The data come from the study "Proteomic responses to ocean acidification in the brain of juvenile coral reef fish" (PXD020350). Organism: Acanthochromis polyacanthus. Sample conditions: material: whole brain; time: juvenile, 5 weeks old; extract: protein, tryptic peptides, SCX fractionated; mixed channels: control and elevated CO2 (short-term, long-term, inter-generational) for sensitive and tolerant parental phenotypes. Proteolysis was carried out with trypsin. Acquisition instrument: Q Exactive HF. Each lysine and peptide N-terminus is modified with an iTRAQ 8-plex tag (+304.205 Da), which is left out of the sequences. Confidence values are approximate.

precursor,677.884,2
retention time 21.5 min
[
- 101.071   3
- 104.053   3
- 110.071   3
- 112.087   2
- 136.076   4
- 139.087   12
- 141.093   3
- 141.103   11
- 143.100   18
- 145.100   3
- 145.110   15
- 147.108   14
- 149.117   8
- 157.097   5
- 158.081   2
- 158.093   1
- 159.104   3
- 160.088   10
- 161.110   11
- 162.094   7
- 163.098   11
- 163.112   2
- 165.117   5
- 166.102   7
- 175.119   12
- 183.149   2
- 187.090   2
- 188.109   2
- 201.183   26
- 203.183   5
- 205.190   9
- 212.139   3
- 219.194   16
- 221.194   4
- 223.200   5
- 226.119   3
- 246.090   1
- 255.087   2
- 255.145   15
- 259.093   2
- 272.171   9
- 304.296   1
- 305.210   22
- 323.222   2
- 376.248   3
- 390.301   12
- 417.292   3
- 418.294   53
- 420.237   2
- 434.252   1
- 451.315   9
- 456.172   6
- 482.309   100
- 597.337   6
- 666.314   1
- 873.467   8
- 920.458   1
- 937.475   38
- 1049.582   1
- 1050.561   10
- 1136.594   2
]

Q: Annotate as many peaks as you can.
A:
- y1 +R, 175.119
- y2 +P, 272.171
- y4 +PL, 482.309
- y5 +D, 597.337
- y8 +PQD, 937.475
- b1 +I, 418.294
- b5, 873.467
- y1-NH3, 158.093
- y2-NH3, 255.145
- y8-NH3, 920.458
- a1, 390.301
- int. PQ, 226.119
- int. PQDD, 456.172
- int. PQDDPL, 666.314
- imm. Q, 101.071
- imm. R-NH3, 112.087

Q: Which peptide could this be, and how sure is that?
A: IPQDDPLPR [firm]

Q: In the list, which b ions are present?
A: b1 and b5.

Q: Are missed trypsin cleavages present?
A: No site was missed.

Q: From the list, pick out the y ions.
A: y1, y2, y4, y5 and y8.

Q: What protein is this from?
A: GTPase-activating protein and VPS9 domain-containing protein 1 (A0A3Q1FI02), residues 1037 to 1045; it is shared, with other genes numbering 2.